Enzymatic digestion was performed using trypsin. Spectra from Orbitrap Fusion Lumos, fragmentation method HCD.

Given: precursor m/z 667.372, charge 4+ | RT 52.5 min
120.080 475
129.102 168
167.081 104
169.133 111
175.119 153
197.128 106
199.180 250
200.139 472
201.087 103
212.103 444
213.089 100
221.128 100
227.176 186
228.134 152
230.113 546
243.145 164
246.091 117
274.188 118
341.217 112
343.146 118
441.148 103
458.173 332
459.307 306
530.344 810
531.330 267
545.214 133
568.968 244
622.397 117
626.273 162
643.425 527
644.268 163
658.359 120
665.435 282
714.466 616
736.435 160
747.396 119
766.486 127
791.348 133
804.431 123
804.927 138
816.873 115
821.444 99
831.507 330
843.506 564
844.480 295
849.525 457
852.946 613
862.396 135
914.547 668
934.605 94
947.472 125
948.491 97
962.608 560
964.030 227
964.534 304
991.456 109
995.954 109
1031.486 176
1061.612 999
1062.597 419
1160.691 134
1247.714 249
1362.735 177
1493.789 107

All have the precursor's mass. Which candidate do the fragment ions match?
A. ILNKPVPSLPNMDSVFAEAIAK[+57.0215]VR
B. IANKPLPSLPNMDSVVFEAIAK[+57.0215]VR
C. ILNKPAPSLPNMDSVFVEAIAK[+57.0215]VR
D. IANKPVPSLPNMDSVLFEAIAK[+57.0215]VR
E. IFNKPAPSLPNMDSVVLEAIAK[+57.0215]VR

A

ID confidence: 90%
Assigned peaks:
120.080,imm. F
169.133,int. PV-CO
175.119,y1
197.128,int. PV
199.180,a2
200.139,int. LN-CO
201.087,int. AE
212.103,int. PN
227.176,b2
228.134,int. LN
243.145,int. NK
246.091,int. NM
274.188,y2
341.217,b3
343.146,int. PNM
458.173,int. PNMD
459.307,y3
530.344,y4
568.968,y15+++
643.425,y5
665.435,b6
714.466,y6
747.396,y13++
831.507,b8-H2O
843.506,y7
849.525,b8
852.946,y15++
914.547,y8
962.608,b9
1061.612,y9
1160.691,y10
1247.714,y11
1362.735,y12
1493.789,y13